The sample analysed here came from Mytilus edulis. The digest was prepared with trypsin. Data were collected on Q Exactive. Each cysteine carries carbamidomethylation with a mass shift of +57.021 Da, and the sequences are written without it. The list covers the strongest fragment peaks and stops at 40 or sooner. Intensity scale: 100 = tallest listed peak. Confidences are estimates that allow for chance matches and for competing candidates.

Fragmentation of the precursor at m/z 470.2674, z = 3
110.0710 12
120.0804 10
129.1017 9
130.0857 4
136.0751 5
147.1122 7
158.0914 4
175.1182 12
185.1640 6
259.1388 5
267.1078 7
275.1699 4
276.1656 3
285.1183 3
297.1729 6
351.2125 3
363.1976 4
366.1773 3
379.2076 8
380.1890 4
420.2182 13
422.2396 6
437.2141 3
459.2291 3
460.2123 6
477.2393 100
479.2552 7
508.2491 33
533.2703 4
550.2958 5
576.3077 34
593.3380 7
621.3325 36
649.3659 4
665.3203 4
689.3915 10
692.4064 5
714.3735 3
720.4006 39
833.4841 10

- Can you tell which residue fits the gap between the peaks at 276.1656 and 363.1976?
  The gap equals 87.0320 and corresponds to serine (S), which has a residue mass of 87.0320.

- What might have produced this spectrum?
  AAVHEIVLVGGSTR
Assignment confidence: 99%

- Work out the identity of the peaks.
  110.07 imm(H); 158.09 y1-NH3; 175.12 y1; 259.14 y2-NH3; 267.11 internal HE; 276.17 y2; 351.21 a4; 363.20 y3; 366.18 internal VHE; 379.21 b4; 380.19 internal HEI; 420.22 y4; 437.21 internal AVHE; 459.23 y5-H2O; 460.21 y5-NH3; 477.24 y5; 508.25 b5; 576.31 y6; 593.34 a6; 621.33 b6; 689.39 y7; 692.41 a7; 720.40 b7; 833.48 b8